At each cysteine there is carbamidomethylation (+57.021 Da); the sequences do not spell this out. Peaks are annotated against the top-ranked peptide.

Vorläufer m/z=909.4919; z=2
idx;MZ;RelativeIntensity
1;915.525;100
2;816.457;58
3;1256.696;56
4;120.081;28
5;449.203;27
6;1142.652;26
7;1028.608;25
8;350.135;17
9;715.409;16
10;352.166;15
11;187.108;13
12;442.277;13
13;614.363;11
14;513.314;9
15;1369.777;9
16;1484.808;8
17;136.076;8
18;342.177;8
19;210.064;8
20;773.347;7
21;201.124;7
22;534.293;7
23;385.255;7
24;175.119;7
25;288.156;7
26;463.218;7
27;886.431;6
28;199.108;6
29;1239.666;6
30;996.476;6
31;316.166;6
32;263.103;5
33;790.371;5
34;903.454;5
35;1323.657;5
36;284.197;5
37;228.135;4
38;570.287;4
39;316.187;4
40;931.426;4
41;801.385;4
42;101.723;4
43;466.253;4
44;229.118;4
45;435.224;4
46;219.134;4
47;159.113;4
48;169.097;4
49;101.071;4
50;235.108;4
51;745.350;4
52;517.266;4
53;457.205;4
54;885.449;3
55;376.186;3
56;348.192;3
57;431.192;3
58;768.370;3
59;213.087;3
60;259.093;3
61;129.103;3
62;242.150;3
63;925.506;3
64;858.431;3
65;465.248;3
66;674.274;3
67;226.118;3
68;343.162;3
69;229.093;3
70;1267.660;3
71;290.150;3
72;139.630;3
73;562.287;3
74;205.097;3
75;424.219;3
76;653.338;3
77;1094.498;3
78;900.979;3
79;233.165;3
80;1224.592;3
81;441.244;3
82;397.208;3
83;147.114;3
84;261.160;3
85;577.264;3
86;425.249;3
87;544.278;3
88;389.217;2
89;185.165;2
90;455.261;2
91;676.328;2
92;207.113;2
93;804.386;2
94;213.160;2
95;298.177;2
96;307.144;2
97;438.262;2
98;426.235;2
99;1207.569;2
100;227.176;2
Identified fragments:
- 915.525: y9
- 816.457: y8
- 1256.696: y12
- 120.081: Imm-F
- 449.203: b4
- 1142.652: y11
- 1028.608: y10
- 350.135: SFD internal
- 715.409: y7
- 187.108: b2
- 442.277: y4
- 614.363: y6
- 513.314: y5
- 1369.777: y13
- 1484.808: y14
- 342.177: INN internal
- 773.347: b7-NH3
- 201.124: VT internal
- 534.293: a5
- 385.255: y3
- 175.119: y1
- 463.218: SFDI internal
- 886.431: b8-NH3
- 1239.666: y12-NH3
- 316.166: b3-H2O
- 263.103: FD internal
- 790.371: b7
- 903.454: b8
- 228.135: IN internal
- 229.118: DI internal
- 159.113: a2
- 169.097: b2-H2O
- 235.108: SF internal
- 457.205: DINN internal
- 885.449: b8-H2O
- 376.186: FDI internal
- 431.192: b4-H2O
- 226.118: AGP internal
- 343.162: DIN internal
- 229.093: NN internal
- 562.287: b5
- 900.979: precursor-NH3²⁺
- 441.244: NNIV internal
- 425.249: y4-NH3
- 544.278: b5-H2O
- 185.165: IV-CO internal
- 455.261: INNI internal
- 676.328: b6
- 207.113: SF-CO internal
- 213.160: IV internal
Candidates:
1. VSFDINNIVTTTAGPIR - 0.99
Modified residues: none; Molecular formula: C80H132N22O26; Calculated monoisotopic mass: 1816.9683 Da; Intensity explained: 75%; Bond coverage: 14 of 16; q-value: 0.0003; Source protein: Uncharacterized protein LOC116305862 (LOC116305862, A0A6P8IX77); Position in protein: 11-27; Measured neutral mass: 1816.969 Da; Peptide ends: one end was not made by the enzyme

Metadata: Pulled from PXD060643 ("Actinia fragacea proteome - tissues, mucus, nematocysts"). Derived from Actinia fragacea. Sample details: extract: SDT buffer protein extract, trypsin digest. Digestion: trypsin. Recorded with HCD fragmentation (instrument: Q Exactive HF).